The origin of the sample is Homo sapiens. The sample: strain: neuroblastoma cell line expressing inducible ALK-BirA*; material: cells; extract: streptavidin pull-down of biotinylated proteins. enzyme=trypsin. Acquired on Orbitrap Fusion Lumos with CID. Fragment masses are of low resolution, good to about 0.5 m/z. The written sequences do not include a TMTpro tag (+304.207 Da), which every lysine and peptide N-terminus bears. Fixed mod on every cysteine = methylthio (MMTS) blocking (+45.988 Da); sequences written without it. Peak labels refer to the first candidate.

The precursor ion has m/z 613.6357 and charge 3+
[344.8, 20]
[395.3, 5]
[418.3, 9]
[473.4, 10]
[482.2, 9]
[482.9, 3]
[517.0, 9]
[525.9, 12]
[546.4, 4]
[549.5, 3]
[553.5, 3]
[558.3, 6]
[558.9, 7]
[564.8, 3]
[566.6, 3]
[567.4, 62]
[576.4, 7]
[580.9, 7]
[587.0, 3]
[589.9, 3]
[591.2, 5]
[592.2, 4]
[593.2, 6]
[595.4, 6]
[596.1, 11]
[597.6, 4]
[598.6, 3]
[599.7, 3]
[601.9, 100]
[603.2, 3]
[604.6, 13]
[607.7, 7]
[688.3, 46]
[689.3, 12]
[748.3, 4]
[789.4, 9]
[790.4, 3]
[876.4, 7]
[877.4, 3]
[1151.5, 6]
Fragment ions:
y6 591.2
y7 +P 688.3
y7²⁺ 344.8
y8 +T 789.4
y8²⁺ 395.3
y9 +S 876.4
y11²⁺ +SQ 546.4
y12²⁺ +N 603.2
b4 748.3
b5²⁺ +S 418.3
b6²⁺ +Q 482.2
b7²⁺ +S 525.9
b8 +T 1151.5
b8²⁺ 576.4
b7-H2O²⁺ 517.0
b8-H2O²⁺ 567.4
y7+i 689.3
y8+i 790.4
y9+i 877.4
Assignment: QNSNSQSTPGSSGQR
Certainty: good
Other candidates: none in contention
PTMs: only the fixed ones
Molecular formula: C65[13C]7H120N24[15N]2O30
Precursor error: +0.7 ppm
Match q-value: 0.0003
Neutral mass: 1837.885 Da
Order not shown by the fragments: Q1-S3, G10-R15